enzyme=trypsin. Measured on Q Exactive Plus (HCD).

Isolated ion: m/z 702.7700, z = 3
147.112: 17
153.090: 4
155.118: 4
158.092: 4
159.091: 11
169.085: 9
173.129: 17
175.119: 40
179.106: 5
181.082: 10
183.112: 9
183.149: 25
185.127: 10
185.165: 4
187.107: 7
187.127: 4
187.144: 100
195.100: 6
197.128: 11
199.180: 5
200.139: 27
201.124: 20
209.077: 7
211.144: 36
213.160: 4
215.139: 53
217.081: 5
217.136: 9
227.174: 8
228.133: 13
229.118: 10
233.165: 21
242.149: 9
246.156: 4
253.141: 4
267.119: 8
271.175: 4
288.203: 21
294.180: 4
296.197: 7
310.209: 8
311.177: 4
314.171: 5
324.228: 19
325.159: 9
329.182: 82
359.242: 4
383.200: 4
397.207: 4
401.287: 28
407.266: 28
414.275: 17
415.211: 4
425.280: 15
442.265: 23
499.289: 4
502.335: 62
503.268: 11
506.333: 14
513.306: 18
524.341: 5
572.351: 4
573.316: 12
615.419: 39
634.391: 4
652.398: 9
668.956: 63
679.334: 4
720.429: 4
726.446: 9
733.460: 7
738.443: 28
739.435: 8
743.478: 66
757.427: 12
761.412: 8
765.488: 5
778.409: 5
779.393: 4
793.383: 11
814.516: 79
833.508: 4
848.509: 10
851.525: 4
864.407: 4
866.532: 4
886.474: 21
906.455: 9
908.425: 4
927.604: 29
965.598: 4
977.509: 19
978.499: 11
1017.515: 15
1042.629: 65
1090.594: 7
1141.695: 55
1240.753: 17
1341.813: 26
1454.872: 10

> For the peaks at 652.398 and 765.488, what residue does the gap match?
Peak-to-peak difference 113.090; matches leucine or isoleucine (L/I), residue mass 113.084.

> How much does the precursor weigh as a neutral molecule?
Computed: 2105.288 Da. Method: (m/z − 1.00728) × 3.

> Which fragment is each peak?
* 175.119 = y1 +R
* 288.203 = y2 +L
* 401.287 = y3 +L
* 502.335 = y4 +T
* 615.419 = y5 +L
* 743.478 = y6 +Q
* 814.516 = y7 +A
* 927.604 = y8 +L
* 1042.629 = y9 +D
* 1141.695 = y10 +V
* 1240.753 = y11 +V
* 1341.813 = y12 +T
* 215.139 = b2 +TI
* 329.182 = b3 +N
* 442.265 = b4 +I
* 652.398 = b6 +PL
* 765.488 = b7 +L
* 866.532 = b8 +T
* 965.598 = b9 +V
* 158.092 = y1-NH3
* 271.175 = y2-NH3
* 726.446 = y6-NH3
* 513.306 = y9-NH3^2
* 197.128 = b2-H2O
* 634.391 = b6-H2O
* 187.144 = a2
* 173.129 = internal-TV-CO
* 183.112 = internal-TV-H2O
* 183.149 = internal-IP-CO
* 185.127 = internal-LA
* 199.180 = internal-LL-CO
* 200.139 = internal-IN-CO
* 201.124 = internal-TV
* 211.144 = internal-IP
* 227.174 = internal-LL
* 228.133 = internal-IN
* 229.118 = internal-DL
* 242.149 = internal-QL
* 314.171 = internal-VVD
* 324.228 = internal-IPL
* 524.341 = internal-PLLTV

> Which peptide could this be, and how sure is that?
TINIPLLTVVDLAQLTLLR
Est. probability: 0.99